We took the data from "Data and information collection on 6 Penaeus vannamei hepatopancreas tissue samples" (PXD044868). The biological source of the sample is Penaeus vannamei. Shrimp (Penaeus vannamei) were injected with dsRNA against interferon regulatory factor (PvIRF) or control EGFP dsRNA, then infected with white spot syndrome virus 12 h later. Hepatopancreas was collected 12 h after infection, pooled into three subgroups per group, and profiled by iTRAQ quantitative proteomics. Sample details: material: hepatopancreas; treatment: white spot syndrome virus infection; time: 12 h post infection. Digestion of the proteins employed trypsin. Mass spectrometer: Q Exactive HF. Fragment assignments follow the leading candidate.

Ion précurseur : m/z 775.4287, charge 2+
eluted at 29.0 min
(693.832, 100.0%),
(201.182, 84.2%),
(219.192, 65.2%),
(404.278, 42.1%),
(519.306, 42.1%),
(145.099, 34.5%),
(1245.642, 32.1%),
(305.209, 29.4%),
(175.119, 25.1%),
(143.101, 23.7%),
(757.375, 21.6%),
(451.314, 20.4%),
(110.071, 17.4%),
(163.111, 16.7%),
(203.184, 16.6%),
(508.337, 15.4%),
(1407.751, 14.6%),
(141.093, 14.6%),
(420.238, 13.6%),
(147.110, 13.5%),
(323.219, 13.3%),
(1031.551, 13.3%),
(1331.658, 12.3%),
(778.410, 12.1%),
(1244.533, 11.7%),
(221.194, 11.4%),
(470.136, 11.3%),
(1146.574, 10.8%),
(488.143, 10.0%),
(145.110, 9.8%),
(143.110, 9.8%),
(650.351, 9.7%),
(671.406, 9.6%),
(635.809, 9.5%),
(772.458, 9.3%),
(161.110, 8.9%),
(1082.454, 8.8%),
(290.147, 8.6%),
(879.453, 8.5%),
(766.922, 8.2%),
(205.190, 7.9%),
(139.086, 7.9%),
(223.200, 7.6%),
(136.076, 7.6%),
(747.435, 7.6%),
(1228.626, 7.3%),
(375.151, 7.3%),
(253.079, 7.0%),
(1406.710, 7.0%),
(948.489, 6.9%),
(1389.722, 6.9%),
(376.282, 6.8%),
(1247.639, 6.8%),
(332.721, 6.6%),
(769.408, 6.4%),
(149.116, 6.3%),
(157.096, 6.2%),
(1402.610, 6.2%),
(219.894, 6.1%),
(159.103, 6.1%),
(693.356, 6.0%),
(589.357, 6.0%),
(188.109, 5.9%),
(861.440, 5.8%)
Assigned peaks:
451.314  y1
508.337  y2
671.406  y3
772.458  y4
1031.551  y6
1146.574  y7
404.278  b1
519.306  b2
650.351  b3
778.410  b4
879.453  b5
861.440  b5-18
376.282  a1
766.922  prec-17(2+)
136.076  imm. Y
Best match: [+304.2054]-VDMQTYGK[+304.2054] (firm, 99%)
Modifications: an iTRAQ 8-plex tag on the N-terminus and an iTRAQ 8-plex tag on K8
Formula: C54[13C]14H112N16[15N]2O20S
Theoretical neutral mass: 1548.8431 Da
Error: -0.2 ppm
Bond coverage: 7 of 7
Protein: Projectin (C7M84_009914, A0A423T5F8)
Species: Penaeus vannamei